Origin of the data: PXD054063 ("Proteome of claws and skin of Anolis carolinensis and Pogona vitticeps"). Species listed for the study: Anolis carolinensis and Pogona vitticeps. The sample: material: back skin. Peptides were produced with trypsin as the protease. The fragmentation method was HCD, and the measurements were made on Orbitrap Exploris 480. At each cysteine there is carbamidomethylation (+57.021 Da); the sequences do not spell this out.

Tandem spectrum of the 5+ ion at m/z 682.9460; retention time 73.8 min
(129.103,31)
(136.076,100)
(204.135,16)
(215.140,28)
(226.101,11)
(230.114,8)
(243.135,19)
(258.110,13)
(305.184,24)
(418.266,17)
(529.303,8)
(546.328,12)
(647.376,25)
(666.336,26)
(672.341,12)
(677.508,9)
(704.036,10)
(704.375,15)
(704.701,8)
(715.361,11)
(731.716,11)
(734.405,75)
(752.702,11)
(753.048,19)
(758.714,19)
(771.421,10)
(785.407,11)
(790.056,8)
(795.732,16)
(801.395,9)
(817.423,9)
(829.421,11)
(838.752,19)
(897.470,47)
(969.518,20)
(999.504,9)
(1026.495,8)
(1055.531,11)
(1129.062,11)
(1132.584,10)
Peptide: IEGLKEDLAYLNKNHEELM[Oxidation]QEYSTQLTGK
Probability correct: 99%
Modified residues: oxidation on M19; Calculated monoisotopic mass: 3409.6712 Da; Bond coverage: 15 of 28; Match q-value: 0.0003; From protein: Keratin, type I cytoskeletal 19-like (LOC110074850, A0ABM5GRU0); Measured neutral mass: 3409.694 Da
Fragment assignments: y1-H2O (129.103) | Y immonium (136.076) | y2 (204.135) | a2 (215.140) | TQ internal (230.114) | b2 (243.135) | QE internal (258.110) | y3 (305.184) | y4 (418.266) | y5-NH3 (529.303) | y5 (546.328) | y6 (647.376) | b17^3 (666.336) | b18^3 (704.036) | b18^3 isotope (704.375) | y7 (734.405) | b19^3 (753.048) | b7 (785.407) | b20^3 (795.732) | b21^3 (838.752) | y8 (897.470) | b9 (969.518) | y9 (1026.495) | b18^2 (1055.531) | b19^2 (1129.062) | b10 (1132.584)